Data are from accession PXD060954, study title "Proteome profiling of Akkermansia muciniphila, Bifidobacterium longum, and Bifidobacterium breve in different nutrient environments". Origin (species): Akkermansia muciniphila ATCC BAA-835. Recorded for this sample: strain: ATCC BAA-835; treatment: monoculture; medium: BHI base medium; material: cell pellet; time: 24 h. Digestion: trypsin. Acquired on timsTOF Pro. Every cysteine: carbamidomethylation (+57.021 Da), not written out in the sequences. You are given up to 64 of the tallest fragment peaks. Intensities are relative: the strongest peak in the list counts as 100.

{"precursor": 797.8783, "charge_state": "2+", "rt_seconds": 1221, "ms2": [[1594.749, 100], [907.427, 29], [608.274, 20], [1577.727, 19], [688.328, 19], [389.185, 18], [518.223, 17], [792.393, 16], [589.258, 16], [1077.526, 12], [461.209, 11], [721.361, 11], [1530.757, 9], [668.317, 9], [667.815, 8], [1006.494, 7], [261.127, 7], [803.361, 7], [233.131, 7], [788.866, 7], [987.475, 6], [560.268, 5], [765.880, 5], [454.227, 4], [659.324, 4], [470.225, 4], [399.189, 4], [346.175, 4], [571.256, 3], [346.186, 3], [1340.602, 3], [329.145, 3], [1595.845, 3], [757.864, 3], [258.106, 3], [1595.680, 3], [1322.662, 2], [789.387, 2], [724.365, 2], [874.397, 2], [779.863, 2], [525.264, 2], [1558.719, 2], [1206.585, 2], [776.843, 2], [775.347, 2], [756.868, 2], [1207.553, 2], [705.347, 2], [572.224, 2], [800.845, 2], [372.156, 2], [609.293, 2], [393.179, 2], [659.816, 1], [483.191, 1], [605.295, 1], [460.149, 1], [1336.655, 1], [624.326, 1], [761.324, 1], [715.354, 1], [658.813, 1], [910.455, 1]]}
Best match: M[Oxidation]LQEAVDALFDNGR
Match confidence: 99%
Formula: C67H107N19O24S
Calculated mass: 1593.7457 Da
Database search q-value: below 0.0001
Protein's organism: Akkermansia muciniphila
Residues the ladder does not order: N12-R14
Marked peaks: 1594.749 -> p | 907.427 -> y8 | 608.274 -> y5 | 688.328 -> b6 | 389.185 -> b3 | 518.223 -> b4 | 792.393 -> y7 | 589.258 -> b5 | 1077.526 -> y10 | 461.209 -> y4 | 721.361 -> y6 | 668.317 -> y12(2+) isotope | 667.815 -> y12(2+) | 1006.494 -> y9 | 261.127 -> b2 | 803.361 -> b7 | 233.131 -> a2 | 788.866 -> p-H2O(2+) | 987.475 -> b9 | 765.880 -> p-CH4SO(2+) | 454.227 -> b4-CH4SO | 571.256 -> b5-H2O | 346.186 -> y3 | 329.145 -> int. QEA | 258.106 -> int. QE | 724.365 -> y13(2+) | 874.397 -> b8 | 525.264 -> b5-CH4SO | 1206.585 -> y11 | 372.156 -> b3-NH3 | 715.354 -> y13-H2O(2+) | 658.813 -> y12-H2O(2+)